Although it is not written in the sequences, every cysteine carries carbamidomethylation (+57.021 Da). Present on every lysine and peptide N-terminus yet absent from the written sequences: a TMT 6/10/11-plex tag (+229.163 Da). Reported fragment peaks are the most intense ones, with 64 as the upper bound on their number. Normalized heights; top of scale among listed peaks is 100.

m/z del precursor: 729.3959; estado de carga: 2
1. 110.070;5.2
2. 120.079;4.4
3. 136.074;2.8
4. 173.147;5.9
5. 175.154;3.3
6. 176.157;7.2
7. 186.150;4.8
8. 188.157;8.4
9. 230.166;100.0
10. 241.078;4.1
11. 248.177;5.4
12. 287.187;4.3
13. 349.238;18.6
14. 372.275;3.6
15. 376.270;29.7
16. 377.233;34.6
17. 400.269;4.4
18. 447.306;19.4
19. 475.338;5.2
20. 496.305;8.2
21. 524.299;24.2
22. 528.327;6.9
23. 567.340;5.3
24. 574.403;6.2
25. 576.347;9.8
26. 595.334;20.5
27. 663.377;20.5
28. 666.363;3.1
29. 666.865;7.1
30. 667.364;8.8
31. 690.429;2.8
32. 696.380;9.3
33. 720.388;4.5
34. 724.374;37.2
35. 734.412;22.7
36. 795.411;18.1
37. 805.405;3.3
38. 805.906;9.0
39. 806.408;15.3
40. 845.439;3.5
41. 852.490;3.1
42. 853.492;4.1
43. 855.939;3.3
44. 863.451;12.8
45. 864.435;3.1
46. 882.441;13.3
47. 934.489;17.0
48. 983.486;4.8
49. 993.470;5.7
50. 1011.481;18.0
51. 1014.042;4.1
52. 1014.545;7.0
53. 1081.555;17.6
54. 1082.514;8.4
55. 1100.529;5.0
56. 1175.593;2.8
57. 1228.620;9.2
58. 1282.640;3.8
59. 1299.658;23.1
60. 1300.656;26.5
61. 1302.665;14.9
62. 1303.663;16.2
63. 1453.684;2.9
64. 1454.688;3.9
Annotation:
ion	m/z
y1	376.270
y2	447.306
y3	576.347
y4	663.377
y5	734.412
y6	863.451
y7	934.489
y8	1081.555
b1	377.233
b2	524.299
b3	595.334
b4	724.374
b5	795.411
b6	882.441
b7	1011.481
b8	1082.514
y6-H2O	845.439
b6-H2O	864.435
b7-H2O	993.470
a1	349.238
a2	496.305
a3	567.340
a4	696.380
a7	983.486
prec-H2O^2	720.388
immonium F	120.079
whole tag	230.166
Possible sequences:
* FFAEASEAK (confidence 99%)
Modified residues: only the fixed ones; Elemental formula: C62[13C]8H106N12[15N]2O19; Mass error: -13.4 ppm; Explained intensity: 66%; Protein: Cotranscriptional regulator ARB2A (Arb2a, Q3TNH5); Species: Mus musculus; Neutral mass: 1456.777 Da

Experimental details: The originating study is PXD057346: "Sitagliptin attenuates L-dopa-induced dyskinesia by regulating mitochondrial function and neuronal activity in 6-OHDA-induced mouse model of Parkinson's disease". The sample was prepared from Mus musculus. The protein sample was treated with trypsin for digestion. The mass spectrometer used was Orbitrap Exploris 240, with HCD as the fragmentation method.